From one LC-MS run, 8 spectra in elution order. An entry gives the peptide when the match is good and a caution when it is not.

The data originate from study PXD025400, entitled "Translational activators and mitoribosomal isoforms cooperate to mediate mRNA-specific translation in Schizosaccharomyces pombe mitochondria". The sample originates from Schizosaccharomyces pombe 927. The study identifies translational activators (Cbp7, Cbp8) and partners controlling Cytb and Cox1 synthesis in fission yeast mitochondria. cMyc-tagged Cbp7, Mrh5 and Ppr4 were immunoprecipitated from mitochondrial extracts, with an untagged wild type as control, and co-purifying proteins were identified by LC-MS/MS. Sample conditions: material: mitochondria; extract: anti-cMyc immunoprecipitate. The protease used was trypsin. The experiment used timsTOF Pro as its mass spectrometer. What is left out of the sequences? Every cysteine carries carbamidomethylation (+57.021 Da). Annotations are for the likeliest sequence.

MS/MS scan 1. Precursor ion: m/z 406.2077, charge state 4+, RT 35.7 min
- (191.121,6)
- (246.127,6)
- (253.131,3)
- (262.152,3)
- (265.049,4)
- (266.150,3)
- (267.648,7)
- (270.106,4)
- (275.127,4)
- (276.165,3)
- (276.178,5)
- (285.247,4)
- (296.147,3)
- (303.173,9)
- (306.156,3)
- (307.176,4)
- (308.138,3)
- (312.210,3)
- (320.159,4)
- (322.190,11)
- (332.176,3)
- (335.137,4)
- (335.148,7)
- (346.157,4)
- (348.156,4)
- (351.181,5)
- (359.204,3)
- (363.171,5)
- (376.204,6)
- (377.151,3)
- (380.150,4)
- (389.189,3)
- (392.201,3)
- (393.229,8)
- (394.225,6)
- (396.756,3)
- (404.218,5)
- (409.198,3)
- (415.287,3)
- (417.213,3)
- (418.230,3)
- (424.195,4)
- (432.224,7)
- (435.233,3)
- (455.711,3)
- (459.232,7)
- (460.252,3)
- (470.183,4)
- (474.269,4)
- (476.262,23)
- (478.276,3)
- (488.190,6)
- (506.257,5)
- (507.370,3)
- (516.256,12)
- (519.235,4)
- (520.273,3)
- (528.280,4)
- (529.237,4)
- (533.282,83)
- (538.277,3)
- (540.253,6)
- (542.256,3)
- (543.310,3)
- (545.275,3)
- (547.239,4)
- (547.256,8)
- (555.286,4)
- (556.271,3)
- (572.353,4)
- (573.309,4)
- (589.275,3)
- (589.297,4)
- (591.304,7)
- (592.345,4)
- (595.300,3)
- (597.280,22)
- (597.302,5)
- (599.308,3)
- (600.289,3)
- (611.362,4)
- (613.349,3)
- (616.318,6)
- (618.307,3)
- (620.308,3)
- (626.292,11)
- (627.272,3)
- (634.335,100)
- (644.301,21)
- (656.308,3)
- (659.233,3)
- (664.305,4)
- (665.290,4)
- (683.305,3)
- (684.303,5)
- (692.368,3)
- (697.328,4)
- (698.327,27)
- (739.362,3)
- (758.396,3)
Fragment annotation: none
Putative peptide: no peptide assigned

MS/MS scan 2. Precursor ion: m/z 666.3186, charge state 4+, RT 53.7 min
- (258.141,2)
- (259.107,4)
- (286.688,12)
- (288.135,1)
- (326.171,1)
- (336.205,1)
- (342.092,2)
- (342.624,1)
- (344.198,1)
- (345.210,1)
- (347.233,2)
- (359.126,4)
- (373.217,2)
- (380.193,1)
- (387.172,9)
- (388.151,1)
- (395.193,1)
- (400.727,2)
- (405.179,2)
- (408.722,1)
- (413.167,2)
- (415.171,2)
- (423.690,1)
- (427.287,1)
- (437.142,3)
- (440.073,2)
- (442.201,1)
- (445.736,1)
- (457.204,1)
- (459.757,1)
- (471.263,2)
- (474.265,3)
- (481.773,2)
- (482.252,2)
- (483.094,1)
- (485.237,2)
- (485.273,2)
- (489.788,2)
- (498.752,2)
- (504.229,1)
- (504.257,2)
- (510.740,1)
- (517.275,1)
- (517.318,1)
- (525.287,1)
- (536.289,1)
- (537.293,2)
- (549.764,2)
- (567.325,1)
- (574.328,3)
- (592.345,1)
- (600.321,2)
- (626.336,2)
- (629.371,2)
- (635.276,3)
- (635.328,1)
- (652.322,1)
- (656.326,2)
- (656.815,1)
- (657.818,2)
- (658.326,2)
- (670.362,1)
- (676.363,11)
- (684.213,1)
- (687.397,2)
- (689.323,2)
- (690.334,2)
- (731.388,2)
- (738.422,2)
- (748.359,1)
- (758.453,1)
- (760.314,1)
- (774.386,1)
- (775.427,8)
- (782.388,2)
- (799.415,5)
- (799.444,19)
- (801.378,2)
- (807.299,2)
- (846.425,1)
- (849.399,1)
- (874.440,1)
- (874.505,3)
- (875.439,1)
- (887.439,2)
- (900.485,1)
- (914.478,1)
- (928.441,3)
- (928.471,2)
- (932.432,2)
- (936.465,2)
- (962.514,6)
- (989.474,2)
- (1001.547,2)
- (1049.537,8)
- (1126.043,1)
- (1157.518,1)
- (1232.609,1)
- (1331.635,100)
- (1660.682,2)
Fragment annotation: none
Putative peptide: not identified

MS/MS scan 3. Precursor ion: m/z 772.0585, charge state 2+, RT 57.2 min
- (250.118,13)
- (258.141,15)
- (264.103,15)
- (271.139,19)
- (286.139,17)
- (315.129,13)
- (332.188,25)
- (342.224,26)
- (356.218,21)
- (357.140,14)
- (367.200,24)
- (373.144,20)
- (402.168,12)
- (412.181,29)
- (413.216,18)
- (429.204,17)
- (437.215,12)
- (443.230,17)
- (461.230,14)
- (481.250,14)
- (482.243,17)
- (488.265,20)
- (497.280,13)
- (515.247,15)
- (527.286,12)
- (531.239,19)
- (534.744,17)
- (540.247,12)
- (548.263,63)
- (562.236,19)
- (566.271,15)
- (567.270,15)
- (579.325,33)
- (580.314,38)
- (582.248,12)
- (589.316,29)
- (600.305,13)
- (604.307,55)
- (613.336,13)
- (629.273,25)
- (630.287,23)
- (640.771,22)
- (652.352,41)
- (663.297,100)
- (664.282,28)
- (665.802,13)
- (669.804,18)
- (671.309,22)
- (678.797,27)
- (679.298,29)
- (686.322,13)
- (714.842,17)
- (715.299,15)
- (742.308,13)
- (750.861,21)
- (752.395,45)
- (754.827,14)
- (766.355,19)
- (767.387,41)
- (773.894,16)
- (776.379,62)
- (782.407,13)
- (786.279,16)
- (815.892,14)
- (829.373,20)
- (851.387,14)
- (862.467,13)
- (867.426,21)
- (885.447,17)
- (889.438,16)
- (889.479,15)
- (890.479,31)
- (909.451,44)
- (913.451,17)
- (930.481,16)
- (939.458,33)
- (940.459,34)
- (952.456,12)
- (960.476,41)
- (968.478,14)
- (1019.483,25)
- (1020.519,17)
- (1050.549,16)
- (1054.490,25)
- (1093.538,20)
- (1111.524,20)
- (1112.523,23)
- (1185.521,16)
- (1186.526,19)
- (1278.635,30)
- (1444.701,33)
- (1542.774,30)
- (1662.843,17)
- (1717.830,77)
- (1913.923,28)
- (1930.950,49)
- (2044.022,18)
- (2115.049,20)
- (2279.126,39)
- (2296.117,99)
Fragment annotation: none
Putative peptide: no reliable match

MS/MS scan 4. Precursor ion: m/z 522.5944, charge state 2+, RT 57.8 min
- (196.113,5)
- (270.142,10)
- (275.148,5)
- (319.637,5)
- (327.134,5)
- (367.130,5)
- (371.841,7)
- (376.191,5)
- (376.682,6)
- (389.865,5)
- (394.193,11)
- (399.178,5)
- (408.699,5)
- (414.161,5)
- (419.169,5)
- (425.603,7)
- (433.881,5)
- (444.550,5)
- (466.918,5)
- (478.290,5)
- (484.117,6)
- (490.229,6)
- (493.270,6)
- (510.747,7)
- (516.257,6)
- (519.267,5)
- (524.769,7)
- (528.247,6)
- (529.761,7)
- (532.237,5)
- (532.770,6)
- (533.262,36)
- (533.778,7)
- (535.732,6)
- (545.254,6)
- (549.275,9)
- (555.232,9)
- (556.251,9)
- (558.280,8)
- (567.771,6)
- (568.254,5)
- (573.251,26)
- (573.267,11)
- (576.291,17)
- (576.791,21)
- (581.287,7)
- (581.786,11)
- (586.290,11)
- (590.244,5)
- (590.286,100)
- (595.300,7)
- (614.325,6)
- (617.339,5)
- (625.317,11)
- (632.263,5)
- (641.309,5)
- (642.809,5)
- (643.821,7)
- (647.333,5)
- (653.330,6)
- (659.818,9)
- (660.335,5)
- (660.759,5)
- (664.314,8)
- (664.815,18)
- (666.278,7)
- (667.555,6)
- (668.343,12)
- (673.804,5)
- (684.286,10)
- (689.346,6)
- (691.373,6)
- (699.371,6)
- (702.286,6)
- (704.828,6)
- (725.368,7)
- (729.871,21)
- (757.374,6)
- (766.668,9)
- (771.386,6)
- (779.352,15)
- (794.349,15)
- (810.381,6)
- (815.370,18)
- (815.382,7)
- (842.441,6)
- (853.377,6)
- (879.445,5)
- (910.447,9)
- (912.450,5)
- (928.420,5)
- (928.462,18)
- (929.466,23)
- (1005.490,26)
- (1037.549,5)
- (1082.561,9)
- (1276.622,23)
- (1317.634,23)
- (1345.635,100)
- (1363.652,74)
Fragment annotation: none
Putative peptide: not identified

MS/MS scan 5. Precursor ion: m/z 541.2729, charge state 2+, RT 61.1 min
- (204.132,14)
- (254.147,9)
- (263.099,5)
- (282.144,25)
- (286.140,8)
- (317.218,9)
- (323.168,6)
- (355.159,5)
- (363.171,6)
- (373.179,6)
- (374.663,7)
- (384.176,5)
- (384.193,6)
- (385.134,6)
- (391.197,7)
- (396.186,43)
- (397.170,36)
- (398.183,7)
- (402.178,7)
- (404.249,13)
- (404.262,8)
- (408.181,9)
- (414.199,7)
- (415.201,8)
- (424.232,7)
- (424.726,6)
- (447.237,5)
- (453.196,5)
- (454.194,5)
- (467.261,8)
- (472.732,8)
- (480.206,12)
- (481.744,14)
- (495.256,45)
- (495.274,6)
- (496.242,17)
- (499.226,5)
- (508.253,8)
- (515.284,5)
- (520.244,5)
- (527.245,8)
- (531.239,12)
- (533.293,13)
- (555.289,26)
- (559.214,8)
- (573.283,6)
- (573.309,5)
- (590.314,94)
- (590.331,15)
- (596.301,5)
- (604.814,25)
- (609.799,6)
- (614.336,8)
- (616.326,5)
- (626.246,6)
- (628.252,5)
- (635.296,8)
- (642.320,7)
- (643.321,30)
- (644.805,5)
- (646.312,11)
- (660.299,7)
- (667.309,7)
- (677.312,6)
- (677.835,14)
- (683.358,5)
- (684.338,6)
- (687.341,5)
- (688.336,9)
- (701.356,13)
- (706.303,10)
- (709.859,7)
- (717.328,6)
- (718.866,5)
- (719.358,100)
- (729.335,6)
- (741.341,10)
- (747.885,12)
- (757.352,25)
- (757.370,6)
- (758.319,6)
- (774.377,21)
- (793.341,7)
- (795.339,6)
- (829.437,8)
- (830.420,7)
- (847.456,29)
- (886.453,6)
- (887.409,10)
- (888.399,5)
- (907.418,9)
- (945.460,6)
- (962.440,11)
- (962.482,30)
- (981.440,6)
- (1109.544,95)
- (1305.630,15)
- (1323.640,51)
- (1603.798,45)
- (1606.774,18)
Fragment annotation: none
Putative peptide: unassigned

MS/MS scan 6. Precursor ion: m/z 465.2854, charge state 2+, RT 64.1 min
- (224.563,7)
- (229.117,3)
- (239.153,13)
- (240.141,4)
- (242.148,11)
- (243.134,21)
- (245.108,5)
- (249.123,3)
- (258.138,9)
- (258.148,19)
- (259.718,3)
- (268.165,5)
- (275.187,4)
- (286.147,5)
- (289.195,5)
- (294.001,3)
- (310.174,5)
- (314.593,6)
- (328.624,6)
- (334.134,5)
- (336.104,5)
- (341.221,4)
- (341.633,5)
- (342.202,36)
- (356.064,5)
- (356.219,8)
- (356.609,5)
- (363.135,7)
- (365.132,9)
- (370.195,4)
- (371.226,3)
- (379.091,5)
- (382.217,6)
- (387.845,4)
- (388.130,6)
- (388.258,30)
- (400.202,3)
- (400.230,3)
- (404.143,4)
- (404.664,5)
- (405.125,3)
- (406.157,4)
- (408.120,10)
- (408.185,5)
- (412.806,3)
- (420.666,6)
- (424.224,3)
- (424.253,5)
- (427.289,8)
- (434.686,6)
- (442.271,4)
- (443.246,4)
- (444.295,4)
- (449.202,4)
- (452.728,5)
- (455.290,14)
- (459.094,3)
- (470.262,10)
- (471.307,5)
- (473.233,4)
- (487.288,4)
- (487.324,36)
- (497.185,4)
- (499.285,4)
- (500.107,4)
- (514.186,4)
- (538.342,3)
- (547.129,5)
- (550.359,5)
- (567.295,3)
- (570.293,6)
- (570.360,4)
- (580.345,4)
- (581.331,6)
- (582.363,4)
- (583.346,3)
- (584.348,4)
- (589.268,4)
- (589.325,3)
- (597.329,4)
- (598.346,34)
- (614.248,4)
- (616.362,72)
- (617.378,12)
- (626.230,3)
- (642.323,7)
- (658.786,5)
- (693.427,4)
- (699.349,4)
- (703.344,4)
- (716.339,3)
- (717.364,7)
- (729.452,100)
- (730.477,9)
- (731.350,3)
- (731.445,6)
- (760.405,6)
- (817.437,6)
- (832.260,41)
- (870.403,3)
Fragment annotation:
ion	m/z
y2-NH3	258.15
VLQ internal	341.22
IEV internal	342.20
y6-H2O²⁺	356.22
y3-NH3	371.23
y3	388.26
b4	443.25
LIEV internal	455.29
EVLQ internal	470.26
y4	487.32
y5-H2O	598.35
y5	616.36
y6	729.45
Putative peptide: SLIEVLQK
Probability: 55%

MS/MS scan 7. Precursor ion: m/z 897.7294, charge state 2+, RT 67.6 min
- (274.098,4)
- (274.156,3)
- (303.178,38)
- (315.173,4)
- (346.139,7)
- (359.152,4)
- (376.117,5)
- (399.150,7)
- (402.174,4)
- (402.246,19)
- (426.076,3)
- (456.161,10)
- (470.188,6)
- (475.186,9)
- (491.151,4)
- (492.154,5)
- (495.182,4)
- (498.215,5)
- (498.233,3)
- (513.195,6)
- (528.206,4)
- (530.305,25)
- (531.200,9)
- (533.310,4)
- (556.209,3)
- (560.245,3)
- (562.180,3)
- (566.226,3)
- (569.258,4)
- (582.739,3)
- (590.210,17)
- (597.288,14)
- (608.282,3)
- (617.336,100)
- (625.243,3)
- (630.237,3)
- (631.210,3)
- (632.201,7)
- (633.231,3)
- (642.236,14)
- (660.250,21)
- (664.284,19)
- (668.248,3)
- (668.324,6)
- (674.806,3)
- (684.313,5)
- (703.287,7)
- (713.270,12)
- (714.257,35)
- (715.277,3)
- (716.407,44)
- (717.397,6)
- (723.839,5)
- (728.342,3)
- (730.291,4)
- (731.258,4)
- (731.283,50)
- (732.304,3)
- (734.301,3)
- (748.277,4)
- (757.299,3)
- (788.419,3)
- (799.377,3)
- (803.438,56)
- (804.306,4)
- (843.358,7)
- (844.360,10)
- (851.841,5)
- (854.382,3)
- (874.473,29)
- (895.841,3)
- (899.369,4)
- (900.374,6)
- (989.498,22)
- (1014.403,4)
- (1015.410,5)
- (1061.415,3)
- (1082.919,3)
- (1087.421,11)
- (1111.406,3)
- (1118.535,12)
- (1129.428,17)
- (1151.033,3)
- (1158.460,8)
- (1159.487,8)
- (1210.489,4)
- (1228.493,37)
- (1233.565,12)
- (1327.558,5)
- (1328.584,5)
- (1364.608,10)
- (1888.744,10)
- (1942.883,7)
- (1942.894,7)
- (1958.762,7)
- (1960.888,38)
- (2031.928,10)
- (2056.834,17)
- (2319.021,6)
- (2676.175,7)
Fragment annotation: none
Putative peptide: not identified

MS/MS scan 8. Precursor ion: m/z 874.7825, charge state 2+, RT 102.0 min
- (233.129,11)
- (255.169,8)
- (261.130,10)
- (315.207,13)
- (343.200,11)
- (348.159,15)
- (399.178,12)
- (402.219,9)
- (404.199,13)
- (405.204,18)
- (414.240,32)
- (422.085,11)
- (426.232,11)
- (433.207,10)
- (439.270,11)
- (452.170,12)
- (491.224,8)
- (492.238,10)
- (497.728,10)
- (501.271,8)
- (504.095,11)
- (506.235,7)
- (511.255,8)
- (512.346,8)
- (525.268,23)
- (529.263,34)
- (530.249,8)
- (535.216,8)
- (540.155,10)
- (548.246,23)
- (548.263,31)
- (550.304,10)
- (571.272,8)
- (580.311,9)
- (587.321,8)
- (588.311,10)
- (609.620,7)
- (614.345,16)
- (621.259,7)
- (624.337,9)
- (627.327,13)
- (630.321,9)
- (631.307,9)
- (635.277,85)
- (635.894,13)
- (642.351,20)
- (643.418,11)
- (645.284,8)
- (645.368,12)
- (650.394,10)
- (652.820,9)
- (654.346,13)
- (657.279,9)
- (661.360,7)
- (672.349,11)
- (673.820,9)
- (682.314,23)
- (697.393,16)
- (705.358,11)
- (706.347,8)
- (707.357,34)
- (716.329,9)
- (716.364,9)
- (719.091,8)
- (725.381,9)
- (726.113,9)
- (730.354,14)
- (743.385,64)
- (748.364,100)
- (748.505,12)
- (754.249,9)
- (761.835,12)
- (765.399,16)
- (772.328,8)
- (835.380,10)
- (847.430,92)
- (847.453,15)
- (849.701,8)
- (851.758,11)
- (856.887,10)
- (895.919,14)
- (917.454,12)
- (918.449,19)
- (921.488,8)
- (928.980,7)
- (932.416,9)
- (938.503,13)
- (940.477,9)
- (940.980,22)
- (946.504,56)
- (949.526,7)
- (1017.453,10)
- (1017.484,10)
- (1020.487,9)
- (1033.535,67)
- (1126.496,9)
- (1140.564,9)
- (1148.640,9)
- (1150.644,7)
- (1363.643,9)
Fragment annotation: none
Putative peptide: unassigned